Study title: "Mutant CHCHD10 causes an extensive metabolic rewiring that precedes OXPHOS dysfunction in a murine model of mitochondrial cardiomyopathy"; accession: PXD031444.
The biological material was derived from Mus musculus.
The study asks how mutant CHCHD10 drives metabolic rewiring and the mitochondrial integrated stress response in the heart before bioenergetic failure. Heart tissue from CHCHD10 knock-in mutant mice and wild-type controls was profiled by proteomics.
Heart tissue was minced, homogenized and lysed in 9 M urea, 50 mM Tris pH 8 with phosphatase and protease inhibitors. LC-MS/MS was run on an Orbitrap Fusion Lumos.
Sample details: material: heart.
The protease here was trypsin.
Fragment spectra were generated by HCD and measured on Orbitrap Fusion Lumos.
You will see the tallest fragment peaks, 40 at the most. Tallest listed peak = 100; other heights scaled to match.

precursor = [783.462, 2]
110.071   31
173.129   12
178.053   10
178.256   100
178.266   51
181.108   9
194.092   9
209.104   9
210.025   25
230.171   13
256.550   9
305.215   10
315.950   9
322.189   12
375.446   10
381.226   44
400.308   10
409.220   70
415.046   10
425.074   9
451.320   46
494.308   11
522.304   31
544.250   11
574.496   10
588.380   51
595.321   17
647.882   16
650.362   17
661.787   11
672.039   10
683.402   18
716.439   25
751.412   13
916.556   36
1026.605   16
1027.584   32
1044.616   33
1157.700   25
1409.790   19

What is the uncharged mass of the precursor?
1564.909 Da, which is the difference m/z − 1.00728 multiplied by 2.

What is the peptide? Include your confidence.
TVAHIQTVQHK[TMTpro], 99%

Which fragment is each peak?
451.320 is y1, 588.380 is y2, 716.439 is y3, 916.556 is y5, 1044.616 is y6, 1157.700 is y7, 647.882 is y8++, 683.402 is y9++, 409.220 is b4, 522.304 is b5, 650.362 is b6, 751.412 is b7, 1026.605 is y6-H2O, 1027.584 is y6-NH3, 173.129 is a2, 381.226 is a4, 494.308 is a5, 181.108 is internal AH-CO, 209.104 is internal AH, 322.189 is internal AHI, 110.071 is imm. H, 305.215 is whole tag

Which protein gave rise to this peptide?
Long-chain specific acyl-CoA dehydrogenase, mitochondrial (Acadl, P51174), residues 323 to 333.

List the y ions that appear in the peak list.
y1, y2, y3, y5, y6, y7, y8 and y9.